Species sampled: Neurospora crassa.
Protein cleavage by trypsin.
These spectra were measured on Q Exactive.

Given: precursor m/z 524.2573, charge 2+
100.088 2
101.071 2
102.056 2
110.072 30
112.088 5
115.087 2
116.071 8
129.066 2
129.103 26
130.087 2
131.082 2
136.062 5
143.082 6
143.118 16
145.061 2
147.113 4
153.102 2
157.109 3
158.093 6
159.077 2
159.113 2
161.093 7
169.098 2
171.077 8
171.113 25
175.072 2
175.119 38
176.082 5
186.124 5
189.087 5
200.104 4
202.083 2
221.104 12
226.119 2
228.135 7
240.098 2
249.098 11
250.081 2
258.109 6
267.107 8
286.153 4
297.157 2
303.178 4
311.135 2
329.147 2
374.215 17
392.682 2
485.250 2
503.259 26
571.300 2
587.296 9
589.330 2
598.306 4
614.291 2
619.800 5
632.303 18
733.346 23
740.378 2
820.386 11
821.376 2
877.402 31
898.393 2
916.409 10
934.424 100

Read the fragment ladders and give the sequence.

Precursor: m/z 524.2573; charge: 2+; neutral mass: 1046.500 Da.

For the y series, read from the C-terminus and start from water plus a proton (19.018):
y1 175.119: +156.101 = R
y2 303.178: +128.059 = Q
y3 374.215: +71.037 = A
y4 503.259: +129.044 = E
y5 632.303: +129.044 = E
y6 733.346: +101.043 = T
y7 820.386: +87.040 = S
y8 877.402: +57.016 = G
y9 934.424: +57.022 = G
From: last y ion; to: whole peptide (MH+); difference: 113.08 = L/I

Reading the b ions from the N-terminus, with a proton (1.007) as the start:
b2 171.113: +170.106 = a gap (could be A + V, or G + L/I, in either order)
b3 228.135: +57.022 = G

The peptide matched here is IGGSTEEAQR; its mass is calculated as 1046.499 Da. The steps do not tell L from I, so the letters chosen there are not shown by the ladders.

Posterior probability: 99%
Peak annotations: y1 (175.12), y2 (303.18), y3 (374.22), y4 (503.26), y5 (632.30), y6 (733.35), y7 (820.39), y8 (877.40), y9 (934.42), b2 (171.11), b3 (228.14), y1-H2O (157.11), y1-NH3 (158.09), y2-NH3 (286.15), y4-H2O (485.25), y5-H2O (614.29), y9-H2O (916.41), b2-H2O (153.10), b4-H2O (297.16), a2 (143.12), internal GS (145.06), internal ST-CO (161.09), internal ST-H2O (171.08), internal ST (189.09), internal AQ (200.10), internal GGS (202.08), internal EAQ-H2O (311.14), internal EAQ (329.15), immonium Q (101.07), immonium E (102.06), immonium R-NH3 (112.09)